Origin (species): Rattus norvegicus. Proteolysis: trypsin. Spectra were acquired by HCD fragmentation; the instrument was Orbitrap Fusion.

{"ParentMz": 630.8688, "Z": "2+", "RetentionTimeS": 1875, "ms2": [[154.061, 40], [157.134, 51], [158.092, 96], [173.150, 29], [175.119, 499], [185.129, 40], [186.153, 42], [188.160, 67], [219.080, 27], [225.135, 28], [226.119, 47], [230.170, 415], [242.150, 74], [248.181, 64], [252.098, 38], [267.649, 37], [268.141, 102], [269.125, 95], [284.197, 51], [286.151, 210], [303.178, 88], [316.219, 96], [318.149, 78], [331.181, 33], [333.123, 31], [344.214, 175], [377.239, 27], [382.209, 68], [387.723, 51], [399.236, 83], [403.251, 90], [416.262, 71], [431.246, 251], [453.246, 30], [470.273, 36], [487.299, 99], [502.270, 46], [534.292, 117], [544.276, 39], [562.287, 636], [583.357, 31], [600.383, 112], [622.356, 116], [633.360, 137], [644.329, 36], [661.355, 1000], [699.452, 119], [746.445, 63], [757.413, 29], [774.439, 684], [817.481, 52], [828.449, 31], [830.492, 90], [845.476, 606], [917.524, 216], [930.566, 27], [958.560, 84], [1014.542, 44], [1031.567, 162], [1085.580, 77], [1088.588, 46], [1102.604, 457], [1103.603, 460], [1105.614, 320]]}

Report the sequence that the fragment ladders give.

For the precursor at m/z 630.8688 in charge state 2+, the neutral mass is 1259.723 Da.

Reading the y ions from the C-terminus, with water plus a proton (19.018) as the start:
y1 175.119: +156.101 = R
y2 303.178: +128.059 = Q
y3 416.262: +113.084 = L/I
y4 487.299: +71.037 = A
y5 600.383: +113.084 = L/I
y6 699.452: +99.069 = V
y7 830.492: +131.040 = M
y8 917.524: +87.032 = S
MH+ minus the last y ion: 343.21 = N with the terminal +229.16

For the b series, read from the N-terminus and start from a proton (1.007):
b1 344.214: +343.207 = N with the terminal +229.16
b2 431.246: +87.032 = S
b3 562.287: +131.041 = M
b4 661.355: +99.068 = V
b5 774.439: +113.084 = L/I
b6 845.476: +71.037 = A
b7 958.560: +113.084 = L/I
End of the b ladder to MH+ - H2O: 284.16 = a mass that would fit Q + R

Matched to [+229.1629]-NSMVLALQR, 1259.722 Da calc. The steps do not tell L from I, so the letters chosen there are not shown by the ladders.

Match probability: 0.99
Peak assignments: y1 (175.119) | y2 (303.178) | y3 (416.262) | y4 (487.299) | y5 (600.383) | y6 (699.452) | y7 (830.492) | y8 (917.524) | b1 (344.214) | b2 (431.246) | b3 (562.287) | b4 (661.355) | b5 (774.439) | b6 (845.476) | b7 (958.560) | y1-NH3 (158.092) | y2-NH3 (286.151) | y3-NH3 (399.236) | y4-NH3 (470.273) | y5-NH3 (583.357) | b3-H2O (544.276) | b4-NH3 (644.329) | b5-NH3 (757.413) | b6-NH3 (828.449) | a1 (316.219) | a2 (403.251) | a3 (534.292) | a4 (633.360) | a5 (746.445) | a6 (817.481) | a7 (930.566) | precursor-NH3^2 (622.356) | int LA-CO (157.134) | int LA (185.129) | int SM (219.080) | int LQ (242.150) | int VLA (284.197) | int SMV (318.149) | whole tag (230.170)